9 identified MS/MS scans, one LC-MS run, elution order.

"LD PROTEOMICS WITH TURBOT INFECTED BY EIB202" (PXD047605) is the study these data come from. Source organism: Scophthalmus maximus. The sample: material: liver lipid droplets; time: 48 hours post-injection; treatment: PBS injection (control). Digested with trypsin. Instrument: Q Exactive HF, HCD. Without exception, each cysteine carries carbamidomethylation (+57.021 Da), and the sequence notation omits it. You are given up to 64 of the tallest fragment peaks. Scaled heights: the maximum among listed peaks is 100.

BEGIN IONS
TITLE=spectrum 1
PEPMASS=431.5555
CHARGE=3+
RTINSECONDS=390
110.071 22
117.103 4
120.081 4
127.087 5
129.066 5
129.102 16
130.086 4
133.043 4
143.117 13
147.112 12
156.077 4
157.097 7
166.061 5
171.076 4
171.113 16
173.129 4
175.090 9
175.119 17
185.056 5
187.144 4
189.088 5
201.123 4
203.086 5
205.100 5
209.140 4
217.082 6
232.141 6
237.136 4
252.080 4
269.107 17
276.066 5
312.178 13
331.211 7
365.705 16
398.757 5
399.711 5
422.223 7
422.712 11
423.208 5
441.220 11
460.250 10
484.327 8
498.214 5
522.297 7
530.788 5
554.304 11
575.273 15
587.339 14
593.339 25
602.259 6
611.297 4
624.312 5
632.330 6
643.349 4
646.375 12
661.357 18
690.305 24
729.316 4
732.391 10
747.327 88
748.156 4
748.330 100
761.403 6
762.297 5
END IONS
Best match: TMHQLQIEHR - 0.90
Mass error: -0.7 ppm; Intensity explained: 14%; Bond coverage: 7 of 9; Neutral mass: 1291.645 Da; Residues whose order the peaks leave open: T1-M2, H3-Q4
Ion assignments:
110.071	imm(H)
175.119	y1
205.100	a2
312.178	y2
423.208	y3-H2O
441.220	y3
498.214	b4
530.788	y8++
554.304	y4
611.297	b5
Further peaks fit a co-eluting peptide: IGDDEVGR (2+, m/z 430.71): b2 171.113, y2 232.141, y3 331.211, y4 460.250, y6 690.305, y7 747.327

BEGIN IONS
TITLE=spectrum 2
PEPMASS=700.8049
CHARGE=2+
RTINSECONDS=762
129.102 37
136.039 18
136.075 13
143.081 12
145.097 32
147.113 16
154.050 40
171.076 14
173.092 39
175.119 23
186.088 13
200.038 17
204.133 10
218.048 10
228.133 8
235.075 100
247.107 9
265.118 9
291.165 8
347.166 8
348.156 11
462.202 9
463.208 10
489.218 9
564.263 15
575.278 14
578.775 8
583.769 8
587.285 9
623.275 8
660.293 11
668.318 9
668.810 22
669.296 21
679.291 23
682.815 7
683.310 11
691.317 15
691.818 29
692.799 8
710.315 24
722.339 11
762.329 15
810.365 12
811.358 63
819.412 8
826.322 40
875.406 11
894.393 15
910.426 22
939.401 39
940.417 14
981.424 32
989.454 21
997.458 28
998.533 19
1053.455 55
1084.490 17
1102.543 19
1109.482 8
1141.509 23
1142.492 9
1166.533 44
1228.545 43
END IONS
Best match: SM(+15.99)INLM(+15.99)DTDGSGK - 0.99
Mass error: -0.5 ppm; Intensity explained: 39%; Bond coverage: 10 of 12; Neutral mass: 1399.595 Da; Residues whose order the peaks leave open: S1-M2, D9-G10
Ion assignments:
129.102	y1-H2O
147.113	y1
171.076	b2-CH4SO
204.133	y2
235.075	b2
291.165	y3
348.156	b3
462.202	b4
463.208	y5
564.263	y6
575.278	b5
583.769	y11++
679.291	y7
762.329	y8-CH4SO
826.322	y8
875.406	y9-CH4SO
939.401	y9
989.454	y10-CH4SO
1053.455	y10
1166.533	y11

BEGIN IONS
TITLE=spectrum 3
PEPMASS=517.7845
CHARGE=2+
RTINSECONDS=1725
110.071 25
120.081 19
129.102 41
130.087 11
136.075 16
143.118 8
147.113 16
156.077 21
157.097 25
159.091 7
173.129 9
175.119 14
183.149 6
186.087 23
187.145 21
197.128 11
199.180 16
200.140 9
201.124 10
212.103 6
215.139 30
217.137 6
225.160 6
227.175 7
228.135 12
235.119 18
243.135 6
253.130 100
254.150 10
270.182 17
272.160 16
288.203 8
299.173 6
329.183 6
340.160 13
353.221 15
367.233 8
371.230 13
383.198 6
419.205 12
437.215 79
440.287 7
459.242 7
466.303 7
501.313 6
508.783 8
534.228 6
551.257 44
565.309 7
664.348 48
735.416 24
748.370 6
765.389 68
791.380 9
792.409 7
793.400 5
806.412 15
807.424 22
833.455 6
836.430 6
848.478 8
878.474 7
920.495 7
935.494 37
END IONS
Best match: VVATGFDGLR - 0.99
Mass error: -1.2 ppm; Intensity explained: 28%; Bond coverage: 6 of 9; Neutral mass: 1033.554 Da; Residues whose order the peaks leave open: G5-G8
Ion assignments:
120.081	imm(F)
175.119	y1
254.150	internal-VAT-H2O
270.182	b3
272.160	internal-VAT
288.203	y2
329.183	internal-VATG
353.221	b4-H2O
371.230	b4
383.198	y7++
459.242	y9-H2O++
508.783	precursor-H2O++
664.348	y6
748.370	y7-NH3
765.389	y7
836.430	y8
935.494	y9

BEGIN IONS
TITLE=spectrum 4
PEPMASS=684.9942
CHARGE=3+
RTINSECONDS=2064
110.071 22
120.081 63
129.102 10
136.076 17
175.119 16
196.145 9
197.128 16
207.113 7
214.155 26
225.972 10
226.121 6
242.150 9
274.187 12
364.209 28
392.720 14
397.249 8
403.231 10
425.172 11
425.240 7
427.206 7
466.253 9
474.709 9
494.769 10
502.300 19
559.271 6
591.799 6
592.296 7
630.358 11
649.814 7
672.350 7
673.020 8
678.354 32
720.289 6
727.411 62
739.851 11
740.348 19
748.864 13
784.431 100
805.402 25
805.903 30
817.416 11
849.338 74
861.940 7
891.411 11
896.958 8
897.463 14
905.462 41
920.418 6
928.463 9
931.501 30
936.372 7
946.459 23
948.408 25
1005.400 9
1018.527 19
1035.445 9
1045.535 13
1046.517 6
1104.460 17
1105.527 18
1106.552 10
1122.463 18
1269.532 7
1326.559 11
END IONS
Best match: FDRDDAEVSSFGPQVEVR - 0.99
Mass error: +2.9 ppm; Intensity explained: 53%; Bond coverage: 12 of 17; Neutral mass: 2051.961 Da; Residues whose order the peaks leave open: F1-A6
Ion assignments:
120.081	imm(F)
175.119	y1
226.121	internal-PQ
274.187	y2
364.209	y6++
392.720	y7++
403.231	y3
425.172	b7++
466.253	y8++
474.709	b8++
502.300	y4
630.358	y5
720.289	b6
727.411	y6
784.431	y7
849.338	b7
931.501	y8
948.408	b8
1018.527	y9
1035.445	b9
1104.460	b10-H2O
1122.463	b10
1269.532	b11
1326.559	b12

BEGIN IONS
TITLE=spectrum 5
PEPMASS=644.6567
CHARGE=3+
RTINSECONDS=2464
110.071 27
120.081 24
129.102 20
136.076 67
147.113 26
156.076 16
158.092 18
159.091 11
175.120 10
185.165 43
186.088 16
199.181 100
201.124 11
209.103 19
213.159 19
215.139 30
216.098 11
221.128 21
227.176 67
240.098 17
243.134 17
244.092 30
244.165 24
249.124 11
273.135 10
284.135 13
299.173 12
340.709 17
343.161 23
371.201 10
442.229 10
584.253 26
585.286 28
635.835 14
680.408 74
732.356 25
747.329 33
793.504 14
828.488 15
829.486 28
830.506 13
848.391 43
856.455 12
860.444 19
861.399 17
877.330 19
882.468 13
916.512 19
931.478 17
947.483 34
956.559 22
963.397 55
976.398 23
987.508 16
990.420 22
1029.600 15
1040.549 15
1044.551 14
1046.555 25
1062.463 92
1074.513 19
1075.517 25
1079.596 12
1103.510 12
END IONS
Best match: SGEM(+15.99)QEAQVYLPVLSHK - 0.90
Mass error: +1.2 ppm; Intensity explained: 20%; Bond coverage: 6 of 16; Neutral mass: 1930.948 Da; Residues whose order the peaks leave open: S1-Q8, P12-L14, S15-H16
Ion assignments:
110.071	imm(H)
129.102	y1-H2O
136.076	imm(Y)
147.113	y1
340.709	y6++
371.201	y3
680.408	y6
793.504	y7
877.330	b8
956.559	y8
976.398	b9

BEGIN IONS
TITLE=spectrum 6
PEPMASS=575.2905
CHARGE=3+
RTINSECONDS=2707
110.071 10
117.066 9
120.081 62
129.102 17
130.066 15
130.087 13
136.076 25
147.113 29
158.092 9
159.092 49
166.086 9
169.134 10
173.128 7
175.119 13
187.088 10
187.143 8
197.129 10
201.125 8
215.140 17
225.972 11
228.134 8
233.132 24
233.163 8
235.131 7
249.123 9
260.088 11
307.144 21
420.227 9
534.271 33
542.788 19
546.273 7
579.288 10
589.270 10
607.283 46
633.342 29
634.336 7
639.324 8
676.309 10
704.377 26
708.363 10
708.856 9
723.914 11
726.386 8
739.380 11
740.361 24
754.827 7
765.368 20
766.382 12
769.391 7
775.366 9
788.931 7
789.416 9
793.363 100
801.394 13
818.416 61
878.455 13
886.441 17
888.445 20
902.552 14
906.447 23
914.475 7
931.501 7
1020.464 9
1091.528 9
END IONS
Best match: RFESSWINAVNLCK - 0.99
Mass error: -0.9 ppm; Intensity explained: 59%; Bond coverage: 9 of 13; Neutral mass: 1722.850 Da; Residues whose order the peaks leave open: R1-S5
Ion assignments:
120.081	imm(F)
129.102	y1-H2O
130.087	y1-NH3
147.113	y1
159.092	imm(W)
228.134	internal-IN
307.144	y2
420.227	y3
534.271	y4
546.273	b9++
579.288	a5
589.270	b5-H2O
607.283	b5
633.342	y5
704.377	y6
765.368	a6
793.363	b6
801.394	y7-NH3
818.416	y7
878.455	a7
888.445	b7-H2O
906.447	b7
914.475	y8-NH3
931.501	y8
1091.528	b9

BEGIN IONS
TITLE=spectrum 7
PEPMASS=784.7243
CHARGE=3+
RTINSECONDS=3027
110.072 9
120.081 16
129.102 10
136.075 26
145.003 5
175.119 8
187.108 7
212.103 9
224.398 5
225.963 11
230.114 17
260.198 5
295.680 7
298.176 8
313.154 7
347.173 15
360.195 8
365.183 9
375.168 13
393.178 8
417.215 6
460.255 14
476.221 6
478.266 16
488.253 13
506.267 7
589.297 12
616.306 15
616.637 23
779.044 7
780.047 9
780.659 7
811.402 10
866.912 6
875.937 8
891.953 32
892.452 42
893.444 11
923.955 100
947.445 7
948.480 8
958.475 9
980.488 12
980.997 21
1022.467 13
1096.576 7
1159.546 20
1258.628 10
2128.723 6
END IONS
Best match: AGTYLPQSYLVHEEM(+15.99)IVTER - 0.90
Mass error: +1.8 ppm; Intensity explained: 66%; Bond coverage: 8 of 19; Neutral mass: 2351.151 Da; Residues whose order the peaks leave open: A1-T3, P6-Q7, S8-L10, H12-E13, E14-E19
Ion assignments:
110.072	imm(H)
136.075	imm(Y)
175.119	y1
212.103	b3-H2O
230.114	b3
313.154	internal-PQS
360.195	internal-M(+15.99)IV
365.183	a4
375.168	b4-H2O
393.178	b4
478.266	a5
488.253	b5-H2O
506.267	b5
589.297	internal-PQSYL
779.044	precursor-NH3+++
811.402	y13++
866.912	y14-NH3++
891.953	y15-CH4SO++
892.452	y15-CH4SO++ isotope
893.444	y7
923.955	y15++
980.488	y16++
980.997	y16++ isotope
1159.546	y9
1258.628	y10

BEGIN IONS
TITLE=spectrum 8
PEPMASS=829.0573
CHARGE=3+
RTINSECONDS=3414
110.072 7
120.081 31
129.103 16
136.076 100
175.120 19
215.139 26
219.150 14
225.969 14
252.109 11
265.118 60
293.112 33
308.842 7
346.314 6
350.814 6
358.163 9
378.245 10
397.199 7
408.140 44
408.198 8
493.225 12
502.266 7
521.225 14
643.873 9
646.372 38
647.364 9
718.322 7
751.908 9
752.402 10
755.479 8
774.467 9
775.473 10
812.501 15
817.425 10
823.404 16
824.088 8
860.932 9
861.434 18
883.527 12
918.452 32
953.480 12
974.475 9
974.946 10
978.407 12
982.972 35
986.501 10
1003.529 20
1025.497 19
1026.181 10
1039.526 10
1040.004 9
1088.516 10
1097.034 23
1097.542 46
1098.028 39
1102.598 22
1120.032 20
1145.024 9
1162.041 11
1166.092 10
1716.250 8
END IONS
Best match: YEDLEDSMTDALVNDKPQFVR - 0.99
Mass error: +0.9 ppm; Intensity explained: 61%; Bond coverage: 13 of 20; Neutral mass: 2484.150 Da; Residues whose order the peaks leave open: Y1-E2, T9-D10, A11-L12, N14-D15, P17-V20
Ion assignments:
120.081	imm(F)
136.076	imm(Y)
175.120	y1
265.118	a2
293.112	b2
358.163	internal-EDL
408.140	b3
502.266	y8++
521.225	b4
643.873	y11++
646.372	y5
751.908	y13++
774.467	y6
817.425	y14++
860.932	y15++
861.434	y15++ isotope
918.452	y16++
974.475	y17-NH3++
982.972	y17++
986.501	y8-NH3
1003.529	y8
1039.526	y18++
1088.516	y19-NH3++
1097.034	y19++
1097.542	y19++ isotope
1102.598	y9

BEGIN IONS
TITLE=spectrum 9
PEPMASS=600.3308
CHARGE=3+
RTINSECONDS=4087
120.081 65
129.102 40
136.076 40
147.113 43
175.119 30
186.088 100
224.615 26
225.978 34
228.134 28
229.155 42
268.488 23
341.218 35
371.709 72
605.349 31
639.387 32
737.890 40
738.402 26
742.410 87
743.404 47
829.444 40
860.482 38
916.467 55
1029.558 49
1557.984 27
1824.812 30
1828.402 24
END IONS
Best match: ANIINLMLSSPEQIQK - 0.90
Mass error: +2.6 ppm; Intensity explained: 53%; Bond coverage: 7 of 15; Neutral mass: 1797.971 Da; Residues whose order the peaks leave open: A1-N2, I3-L6, P11-Q15
Ion assignments:
129.102	y1-H2O
147.113	y1
186.088	b2
228.134	internal-NI
341.218	internal-NII
371.709	y6++
639.387	b6
742.410	y6
829.444	y7
916.467	y8
1029.558	y9